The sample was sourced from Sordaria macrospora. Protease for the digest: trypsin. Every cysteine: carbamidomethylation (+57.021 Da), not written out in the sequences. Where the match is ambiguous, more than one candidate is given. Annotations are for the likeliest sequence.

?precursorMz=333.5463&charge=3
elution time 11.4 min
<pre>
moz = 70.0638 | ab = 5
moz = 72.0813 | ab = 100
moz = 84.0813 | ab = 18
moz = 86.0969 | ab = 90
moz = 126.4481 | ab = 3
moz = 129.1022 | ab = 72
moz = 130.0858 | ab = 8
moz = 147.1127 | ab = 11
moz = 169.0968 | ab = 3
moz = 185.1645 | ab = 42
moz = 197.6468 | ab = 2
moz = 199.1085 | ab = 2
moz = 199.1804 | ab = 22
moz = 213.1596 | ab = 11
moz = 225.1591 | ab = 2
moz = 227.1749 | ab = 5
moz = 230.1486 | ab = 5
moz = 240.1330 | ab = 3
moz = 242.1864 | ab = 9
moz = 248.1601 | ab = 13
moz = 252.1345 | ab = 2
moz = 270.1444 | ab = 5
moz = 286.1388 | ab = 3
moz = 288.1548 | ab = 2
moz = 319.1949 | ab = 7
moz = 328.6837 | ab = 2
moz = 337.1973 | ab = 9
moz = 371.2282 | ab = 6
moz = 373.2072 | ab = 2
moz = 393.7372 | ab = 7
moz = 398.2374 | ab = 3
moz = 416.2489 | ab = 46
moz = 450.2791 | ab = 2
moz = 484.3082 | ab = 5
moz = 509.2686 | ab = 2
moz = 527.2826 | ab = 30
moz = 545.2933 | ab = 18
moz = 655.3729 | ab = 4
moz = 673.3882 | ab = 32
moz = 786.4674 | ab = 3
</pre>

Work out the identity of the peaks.
immonium V	72.0813
immonium L/I	86.0969
y1-H2O	129.1022
y4	416.2489
a2	185.1645
y6	673.3882
y5-H2O	527.2826
int. LL-CO	199.1804
y5	545.2933
immonium K-NH3	84.0813
y2	248.1601
y1	147.1127
b2	213.1596
y6++	337.1973
int. LK	242.1864
y1-NH3	130.0858
y7++	393.7372
y3	319.1949
int. LKE	371.2282
int. LL	227.1749
immonium P	70.0638
y2-H2O	230.1486
int. PAT	270.1444
y6-H2O	655.3729
y7	786.4674
y4-H2O	398.2374
int. PA	169.0968
y6-NH3++	328.6837
y8++	450.2791
int. PAT-H2O	252.1345

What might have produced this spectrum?
1) VLLKEPATK (prob. 99%)